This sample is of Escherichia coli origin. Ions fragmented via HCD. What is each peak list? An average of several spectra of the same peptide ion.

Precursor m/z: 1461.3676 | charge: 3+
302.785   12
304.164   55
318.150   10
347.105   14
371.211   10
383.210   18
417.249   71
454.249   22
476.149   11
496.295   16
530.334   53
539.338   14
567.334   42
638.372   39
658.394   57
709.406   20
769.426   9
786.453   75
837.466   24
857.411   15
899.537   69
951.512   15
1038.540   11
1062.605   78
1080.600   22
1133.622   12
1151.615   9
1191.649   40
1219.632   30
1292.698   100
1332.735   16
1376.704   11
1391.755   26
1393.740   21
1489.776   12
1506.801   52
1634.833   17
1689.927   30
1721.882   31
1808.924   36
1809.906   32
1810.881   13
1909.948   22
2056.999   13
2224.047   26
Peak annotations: y2 304.164, y3 417.249, y4 530.334, y5 658.394, y6 786.453, y7 899.537, y8 1062.605, y9 1191.649, y10 1292.698, y11 1391.755, y13 1634.833, y14 1721.882, y15 1808.924, y16 1909.948, b4 454.249, b5 567.334, b6 638.372, b7 709.406, b8 837.466, b9 951.512, b10 1038.540, b11 1151.615, b13 1393.740, b14 1506.801, y6-NH3 769.426, b11-H2O 1133.622, b13-NH3 1376.704, b14-NH3 1489.776, a5 539.338, C[Carbamidomethyl]GE internal 347.105, WLA internal 371.211, PVW internal 383.210, C[Carbamidomethyl]GEE internal 476.149, PVWL internal 496.295, y15 iso1 1809.906, y15 iso2 1810.881
Interpretation: APVWLAAQNSLNQLSEQC[Carbamidomethyl]GEEFTSSQDVTEYLQQLLER (0.99)
Calculated mass: 4381.0809 Da
Cleavages seen: 24 of 37
From protein: Chromosome partition protein MukB (mukB, P22523)
Residues the ladder does not order: A1-W4, N12-Q13, S15-F22, Q26-D27, E37-R38